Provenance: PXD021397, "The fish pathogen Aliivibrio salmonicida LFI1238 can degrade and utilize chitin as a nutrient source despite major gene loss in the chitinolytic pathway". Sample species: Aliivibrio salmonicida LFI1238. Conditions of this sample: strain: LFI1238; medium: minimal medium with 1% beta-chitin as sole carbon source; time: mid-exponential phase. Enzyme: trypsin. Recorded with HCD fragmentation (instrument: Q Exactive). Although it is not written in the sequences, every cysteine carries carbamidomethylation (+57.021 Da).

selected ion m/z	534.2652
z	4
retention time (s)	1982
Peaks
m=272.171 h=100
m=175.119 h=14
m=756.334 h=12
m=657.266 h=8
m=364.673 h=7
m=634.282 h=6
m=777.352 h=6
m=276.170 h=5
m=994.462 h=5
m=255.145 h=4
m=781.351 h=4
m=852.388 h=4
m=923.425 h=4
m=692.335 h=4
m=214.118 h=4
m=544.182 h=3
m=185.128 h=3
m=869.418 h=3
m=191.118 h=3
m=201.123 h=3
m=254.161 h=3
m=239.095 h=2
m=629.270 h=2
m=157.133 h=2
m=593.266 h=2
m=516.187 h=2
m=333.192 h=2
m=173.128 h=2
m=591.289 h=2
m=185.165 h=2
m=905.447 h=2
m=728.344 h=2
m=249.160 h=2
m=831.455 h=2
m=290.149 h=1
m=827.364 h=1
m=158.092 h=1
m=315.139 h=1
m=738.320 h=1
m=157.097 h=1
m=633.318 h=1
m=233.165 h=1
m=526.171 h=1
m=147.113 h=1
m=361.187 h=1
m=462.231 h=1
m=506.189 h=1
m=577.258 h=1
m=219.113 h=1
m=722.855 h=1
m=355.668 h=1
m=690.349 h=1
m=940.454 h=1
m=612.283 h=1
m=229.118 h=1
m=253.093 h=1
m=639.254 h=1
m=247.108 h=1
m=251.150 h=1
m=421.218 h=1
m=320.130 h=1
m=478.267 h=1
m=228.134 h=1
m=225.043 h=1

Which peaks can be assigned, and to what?
175.119 y1, 272.171 y2, 591.289 y5, 777.352 y7, 905.447 y8, 633.318 y12(2+), 544.182 b5, 657.266 b6, 756.334 b7, 869.418 b8, 940.454 b9, 158.092 y1-NH3, 254.161 y2-H2O, 255.145 y2-NH3, 526.171 b5-H2O, 593.266 b6-CH4SO, 639.254 b6-H2O, 320.130 b6-H2O(2+), 692.335 b7-CH4SO, 738.320 b7-H2O, 923.425 b18-NH3(2+), 516.187 a5, 629.270 a6, 728.344 a7, 157.133 internal IA-CO, 185.128 internal IA, 191.118 internal AF-CO, 214.118 internal AAA, 219.113 internal AF, 251.150 internal HL, 253.093 internal DH, 276.170 internal FK, 290.149 internal AAF, 333.192 internal FKG, 361.187 internal AAAF, 462.231 internal FKGE

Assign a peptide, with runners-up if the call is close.
1. GSM[Oxidation]DHLVIAAAFKGEGFDPR, 0.99